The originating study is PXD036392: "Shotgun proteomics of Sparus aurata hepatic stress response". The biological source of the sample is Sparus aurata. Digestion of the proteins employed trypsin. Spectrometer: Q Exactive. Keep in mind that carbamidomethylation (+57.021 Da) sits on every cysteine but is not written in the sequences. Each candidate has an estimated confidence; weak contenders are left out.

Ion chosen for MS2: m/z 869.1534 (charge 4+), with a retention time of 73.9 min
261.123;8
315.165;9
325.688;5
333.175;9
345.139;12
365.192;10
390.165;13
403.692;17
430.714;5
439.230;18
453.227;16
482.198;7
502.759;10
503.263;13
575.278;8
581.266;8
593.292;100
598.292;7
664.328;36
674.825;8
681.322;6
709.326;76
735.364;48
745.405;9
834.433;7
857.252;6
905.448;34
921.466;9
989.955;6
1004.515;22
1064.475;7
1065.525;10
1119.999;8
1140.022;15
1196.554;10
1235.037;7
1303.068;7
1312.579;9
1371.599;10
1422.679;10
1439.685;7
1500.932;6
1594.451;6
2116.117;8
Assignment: NIHSEQPVVSQEYTDNGHEIMGSSVAAPYEGK
Confidence: good
Modifications: none; Theoretical neutral mass: 3472.5841 Da; Precursor mass error: +0.1 ppm; Matched intensity: 73%; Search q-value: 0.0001; Observed mass: 3472.584 Da; Residues the ladder does not order: N1-H3, S4-E5, S10-E12, Y13-I20, G22-S23, P28-Y29, E30-K32
Fragment ions: 333.175 [y3]; 593.292 [y5]; 664.328 [y6]; 735.364 [y7]; 834.433 [y8]; 921.466 [y9]; 1065.525 [y11]; 1196.554 [y12]; 365.192 [b3]; 581.266 [b5]; 709.326 [b6]; 403.692 [b7(2+)]; 905.448 [b8]; 453.227 [b8(2+)]; 1004.515 [b9]; 502.759 [b9(2+)]; 674.825 [b12(2+)]; 315.165 [y3-H2O]; 575.278 [y5-H2O]; 261.123 [int. PY]; 345.139 [int. SEQ]; 390.165 [int. PYE]; 482.198 [int. HSEQ]